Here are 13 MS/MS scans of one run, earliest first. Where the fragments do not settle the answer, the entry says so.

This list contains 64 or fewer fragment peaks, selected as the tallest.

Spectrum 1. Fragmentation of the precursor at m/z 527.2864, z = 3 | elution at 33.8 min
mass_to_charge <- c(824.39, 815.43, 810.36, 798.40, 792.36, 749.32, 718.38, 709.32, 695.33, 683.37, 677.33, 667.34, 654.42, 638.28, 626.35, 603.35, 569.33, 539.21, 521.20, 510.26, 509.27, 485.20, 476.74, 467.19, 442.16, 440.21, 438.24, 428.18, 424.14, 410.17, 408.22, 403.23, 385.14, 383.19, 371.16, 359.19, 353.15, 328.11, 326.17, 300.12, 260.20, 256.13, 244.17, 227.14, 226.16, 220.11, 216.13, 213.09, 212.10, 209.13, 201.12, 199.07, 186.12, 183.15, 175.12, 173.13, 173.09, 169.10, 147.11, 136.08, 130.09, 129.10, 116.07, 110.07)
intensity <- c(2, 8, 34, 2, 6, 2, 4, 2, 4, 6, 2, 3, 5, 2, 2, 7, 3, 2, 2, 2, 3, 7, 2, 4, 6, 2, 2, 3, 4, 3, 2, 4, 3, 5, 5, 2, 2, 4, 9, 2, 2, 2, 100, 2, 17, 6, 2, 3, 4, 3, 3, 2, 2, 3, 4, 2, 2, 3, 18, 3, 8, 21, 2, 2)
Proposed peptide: VTK[Carbamidomethyl]HLEPDTVVER - 0.20; VTKH[Carbamidomethyl]LEPDTVVER - 0.10
Labelled peaks under the best match:
  110.07 imm. H
  173.13 a(2)
  175.12 y(1)
  201.12 b(2)
  403.23 y(3)
  408.22 y(7)++
  603.35 y(5)
  718.38 y(6)
  798.40 y(7)-NH3
  815.43 y(7)

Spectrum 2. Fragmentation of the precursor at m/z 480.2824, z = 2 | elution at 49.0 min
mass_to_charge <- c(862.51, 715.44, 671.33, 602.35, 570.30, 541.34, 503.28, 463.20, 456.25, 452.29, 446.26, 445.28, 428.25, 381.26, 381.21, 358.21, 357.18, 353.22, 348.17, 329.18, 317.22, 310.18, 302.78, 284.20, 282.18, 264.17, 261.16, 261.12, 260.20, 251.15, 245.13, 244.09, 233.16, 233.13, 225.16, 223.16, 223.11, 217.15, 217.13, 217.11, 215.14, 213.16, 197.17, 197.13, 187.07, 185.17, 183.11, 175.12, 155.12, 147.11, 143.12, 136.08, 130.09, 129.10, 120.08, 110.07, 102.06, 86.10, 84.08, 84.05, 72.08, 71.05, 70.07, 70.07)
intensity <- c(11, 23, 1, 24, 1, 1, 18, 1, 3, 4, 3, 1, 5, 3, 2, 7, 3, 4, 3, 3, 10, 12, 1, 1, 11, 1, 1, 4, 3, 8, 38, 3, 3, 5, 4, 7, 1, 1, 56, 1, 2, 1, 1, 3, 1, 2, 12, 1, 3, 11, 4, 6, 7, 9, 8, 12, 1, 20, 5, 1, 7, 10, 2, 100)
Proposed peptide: PFIVGEGLK - 0.99
Labelled peaks:
  70.07 imm. P
  72.08 imm. V
  84.05 imm. E-H2O
  84.08 imm. K-NH3
  86.10 imm. L/I
  102.06 imm. E
  120.08 imm. F
  129.10 y(1)-H2O
  130.09 y(1)-NH3
  147.11 y(1)
  185.17 int. IV-CO
  187.07 int. GE
  213.16 int. IV
  217.13 a(2)
  233.16 int. FI-CO
  244.09 int. GEG
  245.13 b(2)
  260.20 y(2)
  261.16 int. FI
  317.22 y(3)
  357.18 int. GEGL
  358.21 b(3)
  428.25 y(4)-H2O
  446.26 y(4)
  503.28 y(5)
  602.35 y(6)
  715.44 y(7)
  862.51 y(8)

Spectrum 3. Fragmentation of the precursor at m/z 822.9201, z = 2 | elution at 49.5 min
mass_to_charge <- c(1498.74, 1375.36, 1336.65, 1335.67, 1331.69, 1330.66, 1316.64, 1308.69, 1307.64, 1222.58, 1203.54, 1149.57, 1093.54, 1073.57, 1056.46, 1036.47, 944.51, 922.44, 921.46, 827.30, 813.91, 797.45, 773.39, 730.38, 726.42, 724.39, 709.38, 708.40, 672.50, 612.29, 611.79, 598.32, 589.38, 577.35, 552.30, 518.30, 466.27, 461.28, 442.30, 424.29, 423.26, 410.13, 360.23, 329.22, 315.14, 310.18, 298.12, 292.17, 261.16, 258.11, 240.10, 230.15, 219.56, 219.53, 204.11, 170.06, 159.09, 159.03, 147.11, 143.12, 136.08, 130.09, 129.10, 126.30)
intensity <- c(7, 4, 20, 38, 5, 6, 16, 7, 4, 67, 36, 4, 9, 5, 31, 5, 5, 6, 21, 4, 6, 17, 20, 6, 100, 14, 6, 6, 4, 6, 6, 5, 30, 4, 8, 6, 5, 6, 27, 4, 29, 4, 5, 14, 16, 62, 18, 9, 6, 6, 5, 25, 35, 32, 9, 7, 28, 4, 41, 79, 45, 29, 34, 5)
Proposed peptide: VSK[Methyl]LFGC[Carbamidomethyl]DTAELYK - 0.90
Labelled peaks:
  129.10 y(1)-H2O
  130.09 y(1)-NH3
  136.08 imm. Y
  147.11 y(1)
  230.15 int. SK[Methyl]
  292.17 y(2)-H2O
  310.18 y(2)
  329.22 b(3)
  423.26 y(3)
  424.29 b(4)-H2O
  442.30 b(4)
  552.30 y(4)
  589.38 b(5)
  611.79 b(11)++
  724.39 y(6)
  773.39 y(13)++
  813.91 precursor-H2O++
  921.46 b(8)
  1056.46 y(9)
  1093.54 b(10)
  1203.54 y(10)
  1222.58 b(11)
  1316.64 y(11)
  1335.67 b(12)
  1498.74 b(13)

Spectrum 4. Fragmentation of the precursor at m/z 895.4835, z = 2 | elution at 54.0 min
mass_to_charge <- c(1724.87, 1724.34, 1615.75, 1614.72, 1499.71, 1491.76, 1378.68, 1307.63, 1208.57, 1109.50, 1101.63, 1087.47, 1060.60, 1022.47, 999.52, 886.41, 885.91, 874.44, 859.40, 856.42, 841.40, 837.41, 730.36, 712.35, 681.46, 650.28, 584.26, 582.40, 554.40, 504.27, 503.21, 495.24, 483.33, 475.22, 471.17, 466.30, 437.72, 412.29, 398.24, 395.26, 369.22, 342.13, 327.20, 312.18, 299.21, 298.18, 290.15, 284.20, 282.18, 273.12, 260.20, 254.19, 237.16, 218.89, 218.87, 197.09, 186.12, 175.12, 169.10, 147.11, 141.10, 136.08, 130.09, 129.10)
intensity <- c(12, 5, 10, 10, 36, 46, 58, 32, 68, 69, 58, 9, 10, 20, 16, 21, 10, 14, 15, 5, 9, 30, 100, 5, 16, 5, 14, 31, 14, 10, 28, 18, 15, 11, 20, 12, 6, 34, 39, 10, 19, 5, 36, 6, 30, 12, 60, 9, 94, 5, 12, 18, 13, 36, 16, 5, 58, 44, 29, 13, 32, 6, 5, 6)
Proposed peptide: LK[Carbamidomethyl]IAVVSYEPEDEIK - 0.65; [Carbamidomethyl]-LKIAVVSYEPEDEIK - 0.05
Labelled peaks under the best match:
  129.10 y(1)-H2O
  130.09 y(1)-NH3
  136.08 imm. Y
  147.11 y(1)
  260.20 y(2)
  282.18 b(2)-NH3
  284.20 int. IAV
  299.21 b(2)
  342.13 int. PED
  395.26 b(3)-NH3
  412.29 b(3)
  466.30 b(4)-NH3
  471.17 int. EPED
  483.33 b(4)
  504.27 y(4)
  554.40 a(5)
  582.40 b(5)
  584.26 int. PEDEI
  681.46 b(6)
  712.35 y(6)-H2O
  730.36 y(6)
  841.40 y(7)-H2O
  859.40 y(7)
  1022.47 y(8)
  1060.60 b(9)
  1109.50 y(9)
  1208.57 y(10)
  1307.63 y(11)
  1378.68 y(12)
  1491.76 y(13)

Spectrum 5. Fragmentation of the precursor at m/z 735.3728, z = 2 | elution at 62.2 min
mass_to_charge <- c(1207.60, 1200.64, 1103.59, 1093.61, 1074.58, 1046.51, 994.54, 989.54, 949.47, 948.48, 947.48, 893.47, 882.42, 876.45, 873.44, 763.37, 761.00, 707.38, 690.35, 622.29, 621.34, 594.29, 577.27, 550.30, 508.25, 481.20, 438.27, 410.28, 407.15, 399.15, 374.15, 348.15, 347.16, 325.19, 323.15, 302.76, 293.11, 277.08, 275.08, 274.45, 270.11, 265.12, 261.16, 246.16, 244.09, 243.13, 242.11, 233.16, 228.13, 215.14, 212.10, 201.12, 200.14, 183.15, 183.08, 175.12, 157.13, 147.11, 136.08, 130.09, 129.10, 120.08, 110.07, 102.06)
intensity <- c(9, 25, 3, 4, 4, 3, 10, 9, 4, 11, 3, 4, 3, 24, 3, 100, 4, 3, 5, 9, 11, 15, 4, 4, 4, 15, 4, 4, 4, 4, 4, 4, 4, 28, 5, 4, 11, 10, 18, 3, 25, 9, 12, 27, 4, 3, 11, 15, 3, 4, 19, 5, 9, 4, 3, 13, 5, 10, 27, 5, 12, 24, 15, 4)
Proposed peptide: [Delta:H(2)C(2)]-ENPNLIPSAFDAR - 0.90
Labelled peaks:
  102.06 imm. E
  120.08 imm. F
  175.12 y(1)
  200.14 int. NL-CO
  212.10 int. NP
  228.13 int. NL
  242.11 a(2)
  246.16 y(2)
  270.11 b(2)
  325.19 int. PNL
  438.27 int. PNLI
  481.20 b(4)
  508.25 y(4)
  577.27 b(5)-NH3
  594.29 b(5)
  763.37 y(7)
  876.45 y(8)
  989.54 y(9)
  1103.59 y(10)
  1200.64 y(11)

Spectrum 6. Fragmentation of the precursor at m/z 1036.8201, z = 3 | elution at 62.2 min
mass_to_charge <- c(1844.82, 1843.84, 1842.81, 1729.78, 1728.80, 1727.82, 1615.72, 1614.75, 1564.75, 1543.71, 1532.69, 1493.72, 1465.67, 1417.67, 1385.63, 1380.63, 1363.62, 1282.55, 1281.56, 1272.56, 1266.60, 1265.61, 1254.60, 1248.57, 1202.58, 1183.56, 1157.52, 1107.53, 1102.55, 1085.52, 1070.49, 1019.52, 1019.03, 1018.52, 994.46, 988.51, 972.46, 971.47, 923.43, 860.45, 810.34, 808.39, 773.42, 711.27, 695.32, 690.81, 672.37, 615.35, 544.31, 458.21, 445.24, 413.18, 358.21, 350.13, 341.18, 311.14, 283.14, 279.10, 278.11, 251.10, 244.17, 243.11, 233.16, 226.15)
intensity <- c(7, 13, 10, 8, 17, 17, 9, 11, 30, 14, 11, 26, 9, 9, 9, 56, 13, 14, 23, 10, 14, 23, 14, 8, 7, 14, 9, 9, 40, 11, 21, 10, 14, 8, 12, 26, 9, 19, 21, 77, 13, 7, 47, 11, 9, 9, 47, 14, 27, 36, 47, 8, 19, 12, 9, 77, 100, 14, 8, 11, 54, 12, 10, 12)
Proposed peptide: FYFIDTNNHEVLAYDYNQSTGAVSNPK as its M+1 isotope - 0.99
Labelled peaks:
  226.15 y(2)-H2O
  243.11 int. NQ
  244.17 y(2)
  251.10 int. YD-CO
  278.11 int. YN
  279.10 int. YD
  283.14 a(2)
  311.14 b(2)
  341.18 y(3)-NH3
  350.13 int. AYD
  358.21 y(3)
  445.24 y(4)
  458.21 b(3)
  544.31 y(5)
  615.35 y(6)
  672.37 y(7)
  690.81 b(11)++
  773.42 y(8)
  860.45 y(9)
  971.47 y(10)-NH3
  988.51 y(10)
  994.46 b(16)-H2O++
  1085.52 y(11)-NH3
  1102.55 y(11)
  1202.58 y(22)-H2O++
  1248.57 y(12)-NH3
  1265.61 y(12)
  1281.56 b(10)
  1380.63 b(11)
  1493.72 b(12)
  1543.71 y(14)
  1564.75 b(13)
  1614.75 y(15)
  1727.82 b(14)
  1842.81 b(15)

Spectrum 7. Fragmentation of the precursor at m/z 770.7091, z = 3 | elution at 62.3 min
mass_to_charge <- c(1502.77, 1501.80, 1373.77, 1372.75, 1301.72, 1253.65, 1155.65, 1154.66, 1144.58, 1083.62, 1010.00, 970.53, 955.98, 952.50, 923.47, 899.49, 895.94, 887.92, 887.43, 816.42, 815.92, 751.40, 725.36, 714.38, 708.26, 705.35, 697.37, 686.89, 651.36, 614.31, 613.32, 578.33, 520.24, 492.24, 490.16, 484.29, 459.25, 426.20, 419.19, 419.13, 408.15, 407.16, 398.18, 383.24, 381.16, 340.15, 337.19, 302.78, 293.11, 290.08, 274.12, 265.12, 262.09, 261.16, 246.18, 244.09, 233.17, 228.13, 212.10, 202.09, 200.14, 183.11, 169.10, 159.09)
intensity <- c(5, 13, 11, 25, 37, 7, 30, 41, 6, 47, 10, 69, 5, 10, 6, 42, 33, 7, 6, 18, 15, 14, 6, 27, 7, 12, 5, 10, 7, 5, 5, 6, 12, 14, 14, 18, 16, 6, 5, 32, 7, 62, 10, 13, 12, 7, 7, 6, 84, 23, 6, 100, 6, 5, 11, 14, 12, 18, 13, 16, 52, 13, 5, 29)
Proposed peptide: YENIC[Carbamidomethyl]EEAFALAK[Carbamidomethyl]TETHVK - 0.90
Labelled peaks:
  200.14 int. NI-CO
  228.13 int. NI
  244.09 int. EN
  246.18 y(2)
  262.09 int. C[Carbamidomethyl]E-CO
  265.12 a(2)
  274.12 int. IC[Carbamidomethyl]
  290.08 int. C[Carbamidomethyl]E
  293.11 b(2)
  383.24 y(3)
  407.16 b(3)
  484.29 y(4)
  490.16 int. C[Carbamidomethyl]EEA
  492.24 a(4)
  520.24 b(4)
  613.32 y(5)
  651.36 y(11)++
  686.89 y(12)++
  714.38 y(6)
  751.40 y(13)++
  815.92 y(14)++
  816.42 y(14)++ iso1
  887.43 y(15)-NH3++
  895.94 y(15)++
  899.49 y(7)
  970.53 y(8)
  1083.62 y(9)
  1154.66 y(10)
  1301.72 y(11)
  1372.75 y(12)
  1501.80 y(13)

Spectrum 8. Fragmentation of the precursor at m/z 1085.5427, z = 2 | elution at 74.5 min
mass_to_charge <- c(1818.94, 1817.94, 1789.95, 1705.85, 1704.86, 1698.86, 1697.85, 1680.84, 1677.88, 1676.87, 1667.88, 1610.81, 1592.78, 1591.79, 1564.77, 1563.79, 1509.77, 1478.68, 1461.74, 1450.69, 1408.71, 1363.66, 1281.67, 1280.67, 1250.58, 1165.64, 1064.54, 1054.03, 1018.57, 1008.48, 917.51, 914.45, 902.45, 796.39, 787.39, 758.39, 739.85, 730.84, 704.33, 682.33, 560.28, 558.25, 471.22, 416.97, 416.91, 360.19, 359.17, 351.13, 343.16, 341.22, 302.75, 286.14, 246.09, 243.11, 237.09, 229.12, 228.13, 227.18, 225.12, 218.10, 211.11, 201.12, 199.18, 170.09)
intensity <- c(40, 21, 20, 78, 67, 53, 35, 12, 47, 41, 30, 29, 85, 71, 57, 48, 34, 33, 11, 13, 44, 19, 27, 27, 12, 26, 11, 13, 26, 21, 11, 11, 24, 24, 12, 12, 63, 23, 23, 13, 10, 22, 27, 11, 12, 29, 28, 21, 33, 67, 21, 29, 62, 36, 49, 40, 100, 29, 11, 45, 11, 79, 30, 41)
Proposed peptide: DLGGQSTTQDFTRAIILNMS as its M+2 isotope - 0.99
Labelled peaks:
  199.18 int. II-CO
  201.12 a(2)
  211.11 b(2)-H2O
  218.10 int. NM-CO
  227.18 int. II
  228.13 int. LN
  229.12 b(2)
  237.09 y(2)
  243.11 int. GGQ
  246.09 int. NM
  286.14 b(3)
  341.22 int. ILN
  343.16 b(4)
  351.13 y(3)
  359.17 int. LNM
  471.22 b(5)
  558.25 b(6)
  560.28 y(5)-NH3
  704.33 b(13)++
  730.84 b(14)-H2O++
  739.85 b(14)++
  787.39 b(15)-H2O++
  796.39 b(15)++
  917.51 y(8)
  1018.57 y(9)
  1165.64 y(10)
  1280.67 y(11)
  1281.67 y(11) iso1
  1408.71 y(12)
  1450.69 a(14)
  1478.68 b(14)
  1509.77 y(13)
  1591.79 b(15)
  1592.78 y(14)-H2O
  1610.81 y(14)
  1676.87 a(16)
  1677.88 a(16) iso1
  1680.84 y(15)-NH3
  1697.85 y(15)
  1698.86 y(15) iso1
  1704.86 b(16)
  1705.85 b(16) iso1
  1789.95 a(17)
  1817.94 b(17)
  1818.94 b(17) iso1

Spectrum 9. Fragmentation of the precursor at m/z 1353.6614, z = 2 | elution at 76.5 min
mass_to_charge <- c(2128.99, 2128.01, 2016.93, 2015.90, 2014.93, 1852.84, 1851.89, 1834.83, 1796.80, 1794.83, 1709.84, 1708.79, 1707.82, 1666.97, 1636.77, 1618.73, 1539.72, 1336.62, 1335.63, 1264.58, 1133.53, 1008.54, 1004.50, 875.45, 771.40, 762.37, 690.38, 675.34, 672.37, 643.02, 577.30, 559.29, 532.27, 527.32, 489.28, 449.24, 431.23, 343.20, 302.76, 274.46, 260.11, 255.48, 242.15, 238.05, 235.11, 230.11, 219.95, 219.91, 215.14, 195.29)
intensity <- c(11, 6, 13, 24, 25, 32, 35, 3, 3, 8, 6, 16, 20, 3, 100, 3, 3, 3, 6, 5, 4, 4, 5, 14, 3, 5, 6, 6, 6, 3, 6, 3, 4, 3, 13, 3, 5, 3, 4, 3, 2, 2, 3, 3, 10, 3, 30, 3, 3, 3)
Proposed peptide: YALTQLYGSAPGFAMEELSGESLNR as its M+2 isotope - 0.99
Labelled peaks:
  215.14 int. LT
  230.11 int. TQ
  235.11 b(2)
  242.15 int. QL
  343.20 int. LTQ
  431.23 b(4)-H2O
  449.24 b(4)
  489.28 y(4)
  559.29 b(5)-H2O
  577.30 b(5)
  672.37 b(6)-H2O
  675.34 y(6)
  690.38 b(6)
  762.37 y(7)
  875.45 y(8)
  1004.50 y(9)
  1133.53 y(10)
  1264.58 y(11)
  1335.63 y(12)
  1539.72 y(14)
  1618.73 y(15)-H2O
  1636.77 y(15)
  1707.82 y(16)
  1794.83 y(17)
  1834.83 y(18)-NH3
  1851.89 y(18)
  2014.93 y(19)
  2128.01 y(20)

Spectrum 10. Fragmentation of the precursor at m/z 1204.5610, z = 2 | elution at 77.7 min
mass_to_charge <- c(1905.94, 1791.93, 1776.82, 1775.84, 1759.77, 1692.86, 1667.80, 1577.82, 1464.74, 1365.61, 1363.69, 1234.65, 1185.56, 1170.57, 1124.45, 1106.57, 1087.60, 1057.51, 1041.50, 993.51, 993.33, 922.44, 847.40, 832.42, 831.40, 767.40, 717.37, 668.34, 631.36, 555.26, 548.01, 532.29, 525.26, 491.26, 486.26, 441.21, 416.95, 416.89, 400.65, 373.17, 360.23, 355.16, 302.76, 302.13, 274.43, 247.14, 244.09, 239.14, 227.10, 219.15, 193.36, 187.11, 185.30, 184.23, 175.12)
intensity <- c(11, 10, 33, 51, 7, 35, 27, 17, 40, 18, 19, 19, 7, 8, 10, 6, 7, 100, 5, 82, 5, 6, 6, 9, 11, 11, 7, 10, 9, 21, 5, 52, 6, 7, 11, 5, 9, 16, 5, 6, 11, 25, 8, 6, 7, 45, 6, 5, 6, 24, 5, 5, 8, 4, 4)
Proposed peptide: VFIMDNC[Carbamidomethyl]EDLIPEYLNFM[Oxidation]K as its M+1 isotope - 0.99
Labelled peaks:
  219.15 a(2)
  247.14 b(2)
  360.23 b(3)
  491.26 b(4)
  555.26 y(4)
  668.34 y(5)
  767.40 y(6)-CH4SO
  831.40 y(6)
  993.51 y(8)-CH4SO
  1057.51 y(8)
  1124.45 b(9)
  1170.57 y(9)

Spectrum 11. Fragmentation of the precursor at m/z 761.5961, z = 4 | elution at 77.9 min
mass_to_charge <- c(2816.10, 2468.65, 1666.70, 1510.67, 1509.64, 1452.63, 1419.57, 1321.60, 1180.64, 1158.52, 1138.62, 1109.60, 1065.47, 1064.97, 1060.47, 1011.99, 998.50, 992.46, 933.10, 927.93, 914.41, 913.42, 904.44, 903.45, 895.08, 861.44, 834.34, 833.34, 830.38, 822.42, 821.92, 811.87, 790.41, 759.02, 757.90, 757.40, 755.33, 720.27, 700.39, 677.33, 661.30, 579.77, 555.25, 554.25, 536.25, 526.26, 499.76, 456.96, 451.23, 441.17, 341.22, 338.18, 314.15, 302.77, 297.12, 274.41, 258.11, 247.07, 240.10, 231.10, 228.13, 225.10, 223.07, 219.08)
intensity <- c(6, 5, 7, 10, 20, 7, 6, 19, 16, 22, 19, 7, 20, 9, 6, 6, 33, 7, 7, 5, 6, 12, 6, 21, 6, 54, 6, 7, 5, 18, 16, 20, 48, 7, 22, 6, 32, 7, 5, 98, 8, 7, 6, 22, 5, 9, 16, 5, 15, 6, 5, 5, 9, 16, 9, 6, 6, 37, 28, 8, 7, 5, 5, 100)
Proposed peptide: DMLSESHLFETEIGMYC[Carbamidomethyl]HALPEFER as its M+2 isotope - 0.99
Labelled peaks:
  219.08 a(2)
  225.10 int. SH
  231.10 int. ET
  247.07 b(2)
  338.18 int. SHL
  441.17 int. SESH
  451.23 y(3)
  499.76 y(8)++
  579.77 y(9)++
  661.30 y(10)++
  677.33 y(5)
  755.33 y(12)++
  790.41 y(6)
  811.87 y(13)++
  861.44 y(7)
  998.50 y(8)
  1060.47 b(9)
  1064.97 y(17)++
  1065.47 y(17)++ iso1
  1158.52 y(9)
  1321.60 y(10)
  1452.63 y(11)
  1509.64 y(12)

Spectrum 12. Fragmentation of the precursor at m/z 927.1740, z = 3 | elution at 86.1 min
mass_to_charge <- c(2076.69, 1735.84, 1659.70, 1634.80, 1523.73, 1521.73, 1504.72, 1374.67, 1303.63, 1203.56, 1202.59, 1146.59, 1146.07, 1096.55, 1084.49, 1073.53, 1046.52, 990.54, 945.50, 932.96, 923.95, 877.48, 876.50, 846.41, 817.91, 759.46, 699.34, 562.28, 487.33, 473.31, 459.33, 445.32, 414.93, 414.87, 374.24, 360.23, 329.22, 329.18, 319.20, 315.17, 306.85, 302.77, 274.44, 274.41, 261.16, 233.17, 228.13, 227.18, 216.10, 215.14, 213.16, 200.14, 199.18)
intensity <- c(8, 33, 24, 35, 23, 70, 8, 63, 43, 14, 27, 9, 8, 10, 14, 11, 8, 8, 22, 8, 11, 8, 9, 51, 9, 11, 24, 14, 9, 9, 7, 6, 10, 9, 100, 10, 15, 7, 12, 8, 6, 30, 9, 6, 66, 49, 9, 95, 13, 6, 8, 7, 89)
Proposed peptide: ILFLVTNLQTLFATEQVFHNETAK as its M+2 isotope - 0.95
Labelled peaks:
  199.18 a(2)
  200.14 y(2)-H2O
  213.16 int. LV
  215.14 int. TL
  216.10 int. TN
  227.18 b(2)
  228.13 int. NL
  233.17 int. LF-CO
  261.16 int. LF
  315.17 int. VTN
  319.20 y(3)
  329.18 int. TNL
  360.23 int. FLV
  374.24 b(3)
  459.33 a(4)
  473.31 int. LFLV
  487.33 b(4)
  562.28 y(5)
  699.34 y(6)
  817.91 y(14)++
  846.41 y(7)
  923.95 y(16)-NH3++
  945.50 y(8)
  1073.53 y(9)
  1096.55 y(19)++
  1146.07 y(20)++
  1202.59 y(10)
  1303.63 y(11)
  1374.67 y(12)
  1504.72 y(13)-NH3
  1521.73 y(13)
  1634.80 y(14)
  1735.84 y(15)

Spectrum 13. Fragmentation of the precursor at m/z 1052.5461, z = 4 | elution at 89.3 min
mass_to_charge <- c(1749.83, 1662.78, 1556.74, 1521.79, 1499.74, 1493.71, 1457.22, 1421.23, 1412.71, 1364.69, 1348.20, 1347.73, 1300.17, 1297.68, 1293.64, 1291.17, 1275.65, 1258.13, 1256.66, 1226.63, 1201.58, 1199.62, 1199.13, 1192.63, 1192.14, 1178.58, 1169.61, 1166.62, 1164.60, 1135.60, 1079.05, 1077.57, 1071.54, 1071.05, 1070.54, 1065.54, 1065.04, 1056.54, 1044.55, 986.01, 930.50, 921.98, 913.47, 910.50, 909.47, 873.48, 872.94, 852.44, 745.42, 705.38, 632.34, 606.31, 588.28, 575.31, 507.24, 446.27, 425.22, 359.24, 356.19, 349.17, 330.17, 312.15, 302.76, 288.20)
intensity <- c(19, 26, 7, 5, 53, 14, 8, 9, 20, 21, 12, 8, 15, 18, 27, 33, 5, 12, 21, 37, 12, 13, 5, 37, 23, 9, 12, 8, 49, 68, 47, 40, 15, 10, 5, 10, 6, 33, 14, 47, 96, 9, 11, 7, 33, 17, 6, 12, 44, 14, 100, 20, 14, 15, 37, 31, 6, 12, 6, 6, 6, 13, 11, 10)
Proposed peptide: IITIEDVQVLSHHEEVQWLLESIEAESFGQIGESALR as its M+2 isotope - 0.99
Labelled peaks:
  288.20 y(2)
  312.15 int. LES-H2O
  330.17 int. LES
  356.19 int. GQIG
  359.24 y(3)
  446.27 y(4)
  575.31 y(5)
  632.34 y(6)
  745.42 y(7)
  873.48 y(8)
  913.47 y(9)-NH3
  921.98 b(16)++
  930.50 y(9)
  986.01 b(17)++
  1065.54 y(28)+++
  1070.54 b(18)-NH3++
  1071.05 b(18)-NH3++ iso1
  1071.54 b(18)-NH3++ iso2
  1077.57 y(10)
  1079.05 b(18)++
  1135.60 b(19)++
  1164.60 y(11)
  1192.14 b(20)++
  1192.63 b(20)++ iso1
  1256.66 b(21)++
  1275.65 y(12)-H2O
  1291.17 b(22)-H2O++
  1293.64 y(12)
  1300.17 b(22)++
  1347.73 b(23)-H2O++
  1348.20 b(23)-NH3++
  1364.69 y(13)
  1412.71 b(24)-NH3++
  1421.23 b(24)++
  1493.71 y(14)

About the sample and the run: Material from Drosophila melanogaster was analysed. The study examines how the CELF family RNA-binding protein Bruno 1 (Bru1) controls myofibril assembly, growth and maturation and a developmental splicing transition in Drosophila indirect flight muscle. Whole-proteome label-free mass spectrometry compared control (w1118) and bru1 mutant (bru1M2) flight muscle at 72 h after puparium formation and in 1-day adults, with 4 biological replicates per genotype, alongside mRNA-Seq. Sample conditions: material: flight muscle. Protease used: trypsin. Run on Q Exactive HF, fragmented with HCD.